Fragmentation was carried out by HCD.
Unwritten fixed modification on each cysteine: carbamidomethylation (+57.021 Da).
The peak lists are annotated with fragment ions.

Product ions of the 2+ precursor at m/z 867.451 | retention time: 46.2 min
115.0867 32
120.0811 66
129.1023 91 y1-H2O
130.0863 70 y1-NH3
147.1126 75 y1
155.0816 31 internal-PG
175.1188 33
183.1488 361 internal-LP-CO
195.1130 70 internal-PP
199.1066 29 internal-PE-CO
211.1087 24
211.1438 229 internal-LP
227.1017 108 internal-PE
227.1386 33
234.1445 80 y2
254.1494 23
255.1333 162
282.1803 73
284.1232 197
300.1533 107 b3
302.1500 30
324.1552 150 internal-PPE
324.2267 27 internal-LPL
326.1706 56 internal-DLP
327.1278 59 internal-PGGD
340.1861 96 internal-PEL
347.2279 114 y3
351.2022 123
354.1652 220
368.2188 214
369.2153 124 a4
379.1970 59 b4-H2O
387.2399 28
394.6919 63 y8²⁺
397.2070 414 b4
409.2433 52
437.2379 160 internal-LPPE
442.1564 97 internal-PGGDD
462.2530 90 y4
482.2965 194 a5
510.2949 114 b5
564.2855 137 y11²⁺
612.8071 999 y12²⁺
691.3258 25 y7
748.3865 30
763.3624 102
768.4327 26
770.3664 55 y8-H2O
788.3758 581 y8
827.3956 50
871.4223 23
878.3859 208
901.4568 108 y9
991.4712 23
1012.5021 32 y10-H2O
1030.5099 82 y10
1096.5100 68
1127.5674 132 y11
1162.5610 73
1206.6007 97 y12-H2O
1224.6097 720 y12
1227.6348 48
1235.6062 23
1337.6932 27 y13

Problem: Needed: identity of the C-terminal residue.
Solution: Lysine, symbol K.

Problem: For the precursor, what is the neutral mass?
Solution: Multiplying (m/z − 1.00728) by 2 gives a neutral mass of 1732.887 Da.

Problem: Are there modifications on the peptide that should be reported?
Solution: None to report.

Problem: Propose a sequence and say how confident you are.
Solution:
1) ADLPLPPELPGGDDLSK (99%)

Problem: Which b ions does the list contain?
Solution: b3, b4 and b5.

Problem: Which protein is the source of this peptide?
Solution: Cyclin-dependent kinase 13 (CDK13, Q14004), residues 647 to 663.

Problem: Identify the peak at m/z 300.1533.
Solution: What appears at m/z 300.1533 is b3, namely the first 3 residues (ADL), charge 1+.